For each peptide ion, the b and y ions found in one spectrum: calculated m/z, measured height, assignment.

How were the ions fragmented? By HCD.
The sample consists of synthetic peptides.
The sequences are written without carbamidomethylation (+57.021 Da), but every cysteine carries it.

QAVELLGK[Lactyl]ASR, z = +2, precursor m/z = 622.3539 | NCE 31
* 175.12  182 = y1
* 200.10  449 = b2
* 262.15  121 = y2
* 299.17  265 = b3
* 333.19  152 = y3
* 352.21  15 = y6++
* 408.75  11 = y7++
* 428.21  78 = b4
* 533.30  76 = y4
* 541.30  62 = b5
* 590.33  999 = y5
* 703.41  699 = y6
* 816.49  467 = y7
* 945.54  514 = y8
* 1044.60  470 = y9
* 1115.64  78 = y10

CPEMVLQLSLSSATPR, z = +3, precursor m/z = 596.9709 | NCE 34
* 175.12  215 = y1
* 258.09  29 = b2
* 272.17  127 = y2
* 373.22  218 = y3
* 387.13  117 = b3
* 444.26  176 = y4
* 466.26  29 = y9++
* 518.17  177 = b4
* 531.29  370 = y5
* 617.24  631 = b5
* 618.32  999 = y6
* 730.33  345 = b6
* 731.40  323 = y7
* 818.44  472 = y8
* 858.38  292 = b7
* 931.52  175 = y9

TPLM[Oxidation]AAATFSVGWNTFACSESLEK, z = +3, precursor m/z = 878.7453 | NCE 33
* 147.11  999 = y1
* 199.11  209 = b2
* 276.16  606 = y2
* 389.24  845 = y3
* 459.23  258 = b4
* 476.27  816 = y4

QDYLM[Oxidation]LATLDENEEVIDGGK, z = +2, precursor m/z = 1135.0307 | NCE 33
* 147.11  281 = y1
* 244.09  999 = b2
* 261.16  486 = y3
* 376.18  550 = y4
* 407.16  448 = b3
* 489.27  843 = y5
* 520.24  287 = b4
* 588.34  376 = y6
* 1489.70  432 = y14

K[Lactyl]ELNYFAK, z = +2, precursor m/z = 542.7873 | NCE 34
* 147.11  477 = y1
* 218.15  529 = y2
* 330.17  505 = b2
* 365.22  464 = y3
* 443.25  167 = b3
* 528.28  284 = y4
* 557.29  130 = b4
* 642.32  362 = y5
* 720.36  232 = b5
* 755.41  999 = y6
* 867.42  124 = b6
* 884.45  605 = y7